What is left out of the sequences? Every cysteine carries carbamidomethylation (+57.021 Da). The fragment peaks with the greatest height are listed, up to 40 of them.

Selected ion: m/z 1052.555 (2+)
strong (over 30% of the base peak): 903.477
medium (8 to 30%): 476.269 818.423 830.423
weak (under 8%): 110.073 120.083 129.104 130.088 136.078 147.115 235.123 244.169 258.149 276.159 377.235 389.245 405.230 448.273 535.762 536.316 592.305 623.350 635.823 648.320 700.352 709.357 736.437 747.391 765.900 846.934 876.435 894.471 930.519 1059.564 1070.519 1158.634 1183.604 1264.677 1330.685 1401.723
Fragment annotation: 903.477 is y17^2, 818.423 is y15^2, 1330.685 is y12, 894.471 is y17-18^2, 846.934 is y16^2, 405.230 is internal LGPH, 1401.723 is y13, 129.104 is y1-18, 623.350 is y5, 147.115 is y1, 389.245 is y3, 276.159 is y2, 110.073 is imm. H, 930.519 is y8, 1158.634 is y10, 536.316 is y4, 235.123 is internal PH, 130.088 is y1-17, 120.083 is imm. F, 736.437 is y6, 258.149 is y2-18, 1059.564 is y9
Putative peptide: (+42.01)-QKLGPHAGDVEGHLSFLEK 99%
Modified residues: acetylation on the N-terminus
Molecular formula: C94H146N26O29
Monoisotopic mass: 2103.0749 Da
Matched intensity: 73%
From protein: Apolipoprotein A-IV (APOA4, P06727)
Species: Homo sapiens

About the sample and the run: Sample from Homo sapiens. Sample details: material: blood plasma; clinical group: obesity; extract: undepleted plasma digest. Proteins were digested with trypsin. Spectra were acquired by HCD fragmentation.